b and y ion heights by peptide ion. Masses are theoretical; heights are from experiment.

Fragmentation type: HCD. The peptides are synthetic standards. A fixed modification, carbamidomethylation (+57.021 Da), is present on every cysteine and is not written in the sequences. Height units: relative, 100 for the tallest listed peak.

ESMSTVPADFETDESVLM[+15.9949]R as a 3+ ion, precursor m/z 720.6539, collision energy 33
#1 (175.119) 78.4 y1
#2 (217.082) 34.9 b2
#3 (322.154) 34.0 y2
#4 (348.122) 12.1 b3
#5 (435.154) 7.5 b4
#6 (435.238) 56.2 y3
#7 (534.307) 36.9 y4
#8 (621.339) 66.0 y5
#9 (635.271) 10.8 b6
#10 (750.381) 49.7 y6
#11 (763.346) 30.5 y13 2+
#12 (865.408) 79.1 y7
#13 (918.387) 10.6 b9
#14 (966.456) 100.0 y8
#15 (1095.499) 34.9 y9
#16 (1242.567) 11.0 y10
#17 (1357.594) 24.6 y11
#18 (1428.631) 7.4 y12
#19 (1525.684) 7.2 y13

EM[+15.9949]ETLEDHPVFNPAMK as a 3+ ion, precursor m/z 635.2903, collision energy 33
#1 (147.113) 82.0 y1
#2 (278.153) 18.8 y2
#3 (446.243) 27.0 y4
#4 (452.241) 10.0 y8 2+
#5 (520.771) 12.2 y9 2+
#6 (642.806) 18.9 y11 2+
#7 (699.348) 15.8 y12 2+
#8 (707.354) 16.8 y6
#9 (749.872) 33.5 y13 2+
#10 (806.423) 13.1 y7
#11 (814.393) 43.4 y14 2+
#12 (903.476) 69.5 y8
#13 (1040.535) 32.3 y9
#14 (1155.562) 100.0 y10

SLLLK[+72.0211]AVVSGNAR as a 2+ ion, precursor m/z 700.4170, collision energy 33
#1 (175.119) 14.2 y1
#2 (201.123) 40.5 b2
#3 (246.156) 2.1 y2
#4 (314.207) 50.3 b3
#5 (360.199) 2.7 y3
#6 (417.220) 14.9 y4
#7 (427.292) 14.7 b4
#8 (487.275) 3.0 y9 2+
#9 (504.252) 32.4 y5
#10 (543.817) 1.4 y10 2+
#11 (603.321) 42.9 y6
#12 (627.408) 3.9 b5
#13 (698.445) 2.9 b6
#14 (702.389) 46.2 y7
#15 (773.426) 100.0 y8
#16 (973.543) 67.8 y9
#17 (1086.627) 27.6 y10
#18 (1199.711) 8.1 y11

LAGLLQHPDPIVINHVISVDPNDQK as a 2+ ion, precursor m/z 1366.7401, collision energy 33
#1 (275.171) 11.7 y2
#2 (355.234) 15.8 b4
#3 (601.294) 100.0 y5
#4 (716.321) 15.7 y6
#5 (733.436) 41.0 b7
#6 (902.421) 21.7 y8
#7 (945.515) 31.6 b9
#8 (1015.505) 11.9 y9

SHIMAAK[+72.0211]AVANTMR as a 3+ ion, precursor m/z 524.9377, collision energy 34
#1 (175.119) 32.1 y1
#2 (225.098) 21.5 b2
#3 (306.159) 4.9 y2
#4 (338.182) 28.6 b3
#5 (406.210) 12.6 b7 2+
#6 (407.207) 9.8 y3
#7 (441.729) 3.6 b8 2+
#8 (469.223) 14.8 b4
#9 (517.277) 3.8 y9 2+
#10 (521.250) 39.1 y4
#11 (540.260) 26.8 b5
#12 (592.287) 100.0 y5
#13 (611.297) 38.5 b6
#14 (691.356) 51.7 y6
#15 (762.393) 49.6 y7
#16 (811.413) 26.5 b7
#17 (882.450) 24.7 b8

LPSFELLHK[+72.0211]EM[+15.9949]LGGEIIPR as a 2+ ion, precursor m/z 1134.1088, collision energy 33
#1 (175.119) 63.5 y1
#2 (211.144) 25.7 b2
#3 (272.172) 100.0 y2
#4 (298.176) 17.6 b3
#5 (385.256) 19.9 y3
#6 (498.340) 27.3 y4
#7 (574.287) 76.4 b5
#8 (684.404) 14.9 y6
#9 (687.371) 42.6 b6
#10 (741.425) 31.9 y7
#11 (854.509) 14.8 y8
#12 (1001.545) 14.4 y9
#13 (1130.587) 25.2 y10
#14 (1330.703) 21.8 y11
#15 (1467.762) 27.9 y12

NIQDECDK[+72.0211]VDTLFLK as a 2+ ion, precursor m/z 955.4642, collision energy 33
#1 (147.113) 88.8 y1
#2 (228.134) 52.9 b2
#3 (260.197) 57.7 y2
#4 (356.193) 100.0 b3